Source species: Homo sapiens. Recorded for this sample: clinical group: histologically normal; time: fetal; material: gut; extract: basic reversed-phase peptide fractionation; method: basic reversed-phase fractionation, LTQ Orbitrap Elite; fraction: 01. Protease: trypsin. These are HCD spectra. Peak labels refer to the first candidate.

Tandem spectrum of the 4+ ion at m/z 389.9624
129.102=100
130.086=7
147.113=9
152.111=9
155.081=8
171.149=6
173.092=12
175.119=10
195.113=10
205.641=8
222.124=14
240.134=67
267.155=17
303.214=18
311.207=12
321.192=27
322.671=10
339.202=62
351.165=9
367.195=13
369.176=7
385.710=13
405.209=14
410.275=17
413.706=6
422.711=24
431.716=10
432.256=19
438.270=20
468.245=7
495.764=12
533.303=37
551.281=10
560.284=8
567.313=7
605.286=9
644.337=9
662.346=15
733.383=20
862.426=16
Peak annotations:
- 147.113: y1
- 303.214: y2
- 152.111: y2^2
- 432.256: y3
- 533.303: y4
- 267.155: y4^2
- 662.346: y5
- 733.383: y6
- 367.195: y6^2
- 862.426: y7
- 431.716: y7^2
- 495.764: y8^2
- 560.284: y9^2
- 240.134: b2
- 339.202: b3
- 438.270: b4
- 567.313: b5
- 129.102: y1-H2O
- 130.086: y1-NH3
- 644.337: y5-H2O
- 322.671: y5-H2O^2
- 422.711: y7-H2O^2
- 551.281: y9-H2O^2
- 222.124: b2-H2O
- 321.192: b3-H2O
- 311.207: a3
- 410.275: a4
- 385.710: precursor-NH3^4
Proposed peptide: (-17.03)-QKVVEKEAETERK (0.99)
Mods: cyclisation to pyroglutamate on the N-terminus
Elemental formula: C66H113N19O24
Intensity explained: 85%
Precursor neutral mass: 1555.820 Da
Residues the ladder does not order: Q1-K2